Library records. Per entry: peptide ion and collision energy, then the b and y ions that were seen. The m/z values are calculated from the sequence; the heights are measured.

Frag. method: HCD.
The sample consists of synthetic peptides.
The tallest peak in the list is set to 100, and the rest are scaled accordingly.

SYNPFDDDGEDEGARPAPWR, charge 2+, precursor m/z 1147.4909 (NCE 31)
175.119(28) "y(1)"
251.103(9) "b(2)"
365.146(8) "b(3)"
458.251(10) "y(3)"
462.198(1) "b(4)"
529.288(1) "y(4)"
577.789(3) "y(10)^2"
626.341(23) "y(5)"
670.821(98) "y(12)^2"
724.294(5) "b(6)"
728.334(73) "y(13)^2"
782.442(1) "y(6)"
785.848(100) "y(14)^2"
839.321(5) "b(7)"
843.361(2) "y(15)^2"
853.479(1) "y(7)"
910.501(13) "y(8)"
954.348(9) "b(8)"
965.422(22) "y(17)^2"
1011.369(1) "b(9)"
1022.443(3) "y(18)^2"
1039.543(39) "y(9)"
1140.412(1) "b(10)"
1154.570(4) "y(10)"
1255.439(8) "b(11)"
1340.634(14) "y(12)"
1455.661(4) "y(13)"
1570.688(4) "y(14)"
1668.641(5) "b(15)"
1836.731(1) "b(17)"

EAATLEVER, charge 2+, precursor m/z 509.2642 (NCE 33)
175.119(88) "y(1)"
201.087(31) "b(2)"
272.124(5) "b(3)"
304.162(28) "y(2)"
323.182(4) "y(5)^2"
373.172(9) "b(4)"
373.706(2) "y(6)^2"
403.230(52) "y(3)"
532.273(100) "y(4)"
645.357(72) "y(5)"
746.404(48) "y(6)"
817.441(56) "y(7)"
888.479(5) "y(8)"

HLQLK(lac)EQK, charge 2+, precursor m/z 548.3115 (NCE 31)
147.113(23) "y(1)"
251.150(100) "b(2)"
275.171(14) "y(2)"
346.708(6) "b(5)^2"
379.209(20) "b(3)"
404.214(9) "y(3)"
411.229(1) "b(6)^2"
479.782(6) "y(7)^2"
492.293(17) "b(4)"
604.330(16) "y(4)"
692.409(26) "b(5)"
717.414(20) "y(5)"
821.452(24) "b(6)"
845.473(62) "y(6)"
949.510(7) "b(7)"
958.557(49) "y(7)"

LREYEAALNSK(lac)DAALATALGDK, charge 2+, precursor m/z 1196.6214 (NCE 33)
147.113(29) "y(1)"
262.140(25) "y(2)"
319.161(100) "y(3)"
432.245(79) "y(4)"
503.282(56) "y(5)"
562.298(6) "b(4)"
604.330(65) "y(6)"
674.349(5) "b(11)^2"
675.367(49) "y(7)"
691.341(30) "b(5)"
731.862(40) "b(12)^2"
762.378(24) "b(6)"
767.381(38) "b(13)^2"
788.451(25) "y(8)"
802.899(24) "b(14)^2"
833.415(41) "b(7)"
859.441(5) "b(15)^2"
859.488(11) "y(9)"
930.525(28) "y(10)"
946.499(45) "b(8)"
1045.552(9) "y(11)"
1060.542(43) "b(9)"
1147.574(19) "b(10)"
1245.668(6) "y(12)"
1332.701(7) "y(13)"
1347.690(17) "b(11)"
1446.743(8) "y(14)"
1462.717(86) "b(12)"
1533.754(17) "b(13)"
1559.828(5) "y(15)"
1604.792(44) "b(14)"
1717.875(26) "b(15)"
1788.913(20) "b(16)"
1889.960(5) "b(17)"
1960.997(15) "b(18)"

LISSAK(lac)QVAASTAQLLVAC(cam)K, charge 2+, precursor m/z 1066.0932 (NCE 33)
147.113(55) "y(1)"
227.175(100) "b(2)"
314.207(42) "b(3)"
472.277(42) "b(5)"
672.393(26) "b(6)"
800.451(46) "b(7)"
970.557(29) "b(9)"

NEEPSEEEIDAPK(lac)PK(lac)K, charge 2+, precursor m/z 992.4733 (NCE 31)
147.113(15) "y(1)"
244.093(45) "b(2)"
347.229(4) "y(2)"
373.135(22) "b(3)"
444.282(100) "y(3)"
557.220(8) "b(5)"
644.398(16) "y(4)"
741.451(36) "y(5)"
806.409(11) "y(13)^2"
812.488(28) "y(6)"
815.305(3) "b(7)"
927.515(14) "y(7)"
944.348(3) "b(8)"
1040.599(6) "y(8)"
1169.641(6) "y(9)"
1298.684(14) "y(10)"
1427.726(4) "y(11)"
1514.758(2) "y(12)"
1611.811(17) "y(13)"

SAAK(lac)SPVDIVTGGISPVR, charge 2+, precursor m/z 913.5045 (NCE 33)
159.076(8) "b(2)"
175.119(13) "y(1)"
230.114(7) "b(3)"
371.240(5) "y(3)"
430.230(9) "b(4)"
458.272(10) "y(4)"
471.251(3) "b(9)^2"
517.262(6) "b(5)"
628.378(3) "y(6)"
655.377(3) "y(13)^2"
685.399(11) "y(7)"
786.447(22) "y(8)"
885.515(26) "y(9)"
998.599(20) "y(10)"
1113.626(24) "y(11)"
1212.695(6) "y(12)"
1309.747(100) "y(13)"
1396.779(54) "y(14)"
1596.896(4) "y(15)"

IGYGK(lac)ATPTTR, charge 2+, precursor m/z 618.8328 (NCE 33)
171.113(9) "b(2)"
175.119(13) "y(1)"
276.167(2) "y(2)"
334.176(5) "b(3)"
377.214(2) "y(3)"
382.203(1) "b(7)^2"
391.198(2) "b(4)"
423.738(6) "y(7)^2"
452.248(3) "y(8)^2"
474.267(54) "y(4)"
533.780(5) "y(9)^2"
562.291(1) "y(10)^2"
575.315(47) "y(5)"
591.314(3) "b(5)"
646.352(100) "y(6)"
662.351(1) "b(6)"
763.398(1) "b(7)"
846.468(27) "y(7)"
860.451(1) "b(8)"
903.489(83) "y(8)"
1066.553(16) "y(9)"
1123.574(42) "y(10)"

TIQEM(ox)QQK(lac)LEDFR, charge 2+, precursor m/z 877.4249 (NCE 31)
175.119(38) "y(1)"
215.139(25) "b(2)"
322.187(100) "y(2)"
343.198(23) "b(3)"
437.214(31) "y(3)"
472.240(15) "b(4)"
504.261(2) "y(7)^2"
538.258(1) "b(8)^2"
566.257(37) "y(4)"
568.291(2) "y(8)^2"
641.808(2) "y(9)^2"
659.321(1) "b(10)^2"
679.341(46) "y(5)"
770.359(6) "y(11)^2"
826.901(1) "y(12)^2"
875.393(1) "b(7)"
879.457(34) "y(6)"
1007.516(33) "y(7)"
1075.509(4) "b(8)"
1135.574(35) "y(8)"
1188.593(2) "b(9)"
1282.610(13) "y(9)"
1317.635(1) "b(10)"
1411.652(20) "y(10)"
1432.662(1) "b(11)"
1539.711(7) "y(11)"